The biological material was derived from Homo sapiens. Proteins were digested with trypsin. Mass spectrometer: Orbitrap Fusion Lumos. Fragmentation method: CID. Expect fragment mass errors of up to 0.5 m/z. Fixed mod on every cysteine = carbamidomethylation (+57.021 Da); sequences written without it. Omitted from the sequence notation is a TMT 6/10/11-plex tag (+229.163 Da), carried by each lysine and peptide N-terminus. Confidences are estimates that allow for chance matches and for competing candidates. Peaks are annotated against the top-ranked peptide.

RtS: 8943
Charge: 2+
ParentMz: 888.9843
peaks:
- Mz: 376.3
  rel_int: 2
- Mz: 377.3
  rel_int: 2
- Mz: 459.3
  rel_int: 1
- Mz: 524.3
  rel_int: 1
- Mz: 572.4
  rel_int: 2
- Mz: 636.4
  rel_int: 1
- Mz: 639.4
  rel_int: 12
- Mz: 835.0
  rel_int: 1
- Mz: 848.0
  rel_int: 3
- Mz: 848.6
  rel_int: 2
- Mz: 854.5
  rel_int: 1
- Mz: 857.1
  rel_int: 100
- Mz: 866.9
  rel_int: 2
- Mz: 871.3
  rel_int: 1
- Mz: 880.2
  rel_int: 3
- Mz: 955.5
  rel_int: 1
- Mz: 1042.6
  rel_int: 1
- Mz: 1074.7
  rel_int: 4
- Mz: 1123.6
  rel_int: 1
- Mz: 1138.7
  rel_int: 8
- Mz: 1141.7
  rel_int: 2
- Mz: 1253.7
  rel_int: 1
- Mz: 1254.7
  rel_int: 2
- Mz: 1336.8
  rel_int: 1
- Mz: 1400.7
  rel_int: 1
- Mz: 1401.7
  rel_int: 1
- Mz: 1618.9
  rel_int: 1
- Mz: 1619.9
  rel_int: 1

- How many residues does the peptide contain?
  It has 11 residues.

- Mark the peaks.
  376.3 (y1 +K), 636.4 (y3 +LM[Oxidation]), 1138.7 (y8), 524.3 (b2 +FF), 639.4 (b3 +D), 854.5 (b5 +TN), 955.5 (b6 +T), 1042.6 (b7 +S), 1141.7 (b8 +V), 1254.7 (b9 +L), 1123.6 (b8-H2O), 880.2 (precursor-H2O++)

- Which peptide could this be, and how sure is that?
  FFDTNTSVLM[Oxidation]K [0.99]

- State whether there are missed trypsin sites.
  No site was missed.

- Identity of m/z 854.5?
  The signal at m/z 854.5 corresponds to b5, namely the first 5 residues (FFDTN), charge 1+.

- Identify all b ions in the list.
  b2, b3, b5, b6, b7, b8 and b9.

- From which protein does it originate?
  Cytoskeleton-associated protein 5 (CKAP5, Q14008), residues 1253 to 1263.